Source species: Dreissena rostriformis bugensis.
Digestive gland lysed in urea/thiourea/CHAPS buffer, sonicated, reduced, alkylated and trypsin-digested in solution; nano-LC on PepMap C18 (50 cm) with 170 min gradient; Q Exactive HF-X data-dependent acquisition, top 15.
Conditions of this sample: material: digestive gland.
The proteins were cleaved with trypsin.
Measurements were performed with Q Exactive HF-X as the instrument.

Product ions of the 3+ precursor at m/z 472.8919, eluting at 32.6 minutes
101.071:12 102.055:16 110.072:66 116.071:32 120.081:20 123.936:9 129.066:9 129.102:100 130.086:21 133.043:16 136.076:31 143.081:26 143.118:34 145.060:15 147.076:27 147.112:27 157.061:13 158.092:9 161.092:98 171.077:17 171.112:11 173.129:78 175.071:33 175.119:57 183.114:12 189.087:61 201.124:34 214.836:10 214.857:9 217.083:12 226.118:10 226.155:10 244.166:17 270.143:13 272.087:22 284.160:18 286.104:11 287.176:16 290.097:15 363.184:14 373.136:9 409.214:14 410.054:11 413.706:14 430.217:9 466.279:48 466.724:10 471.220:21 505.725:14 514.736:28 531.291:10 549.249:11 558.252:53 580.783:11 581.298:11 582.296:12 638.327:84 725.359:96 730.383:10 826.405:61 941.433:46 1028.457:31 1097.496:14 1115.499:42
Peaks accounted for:
y1	175.119
y3	466.279
y5	638.327
y6	725.359
y6^2	363.184
y7	826.405
y7^2	413.706
y8	941.433
y8^2	471.220
y9	1028.457
y9^2	514.736
y10	1115.499
y10^2	558.252
b2	189.087
y1-17	158.092
y10-18	1097.496
y10-18^2	549.249
b2-18	171.077
b3-18	284.160
a2	161.092
internal-SG	145.060
internal-SS-28	147.076
internal-SS-18	157.061
internal-SI-28	173.129
internal-SS	175.071
internal-SI-18	183.114
internal-SI	201.124
internal-DT	217.083
internal-SSD-18	272.087
internal-SSD	290.097
immonium Y	136.076
First choice: TSISSDTSGDYKR 0.99
Mods: none
Mass error: +0.7 ppm
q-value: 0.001
Measured neutral mass: 1415.654 Da
Specificity: one end was not made by the enzyme
Residues the ladder does not order: T1-S2, G9-D10, Y11-K12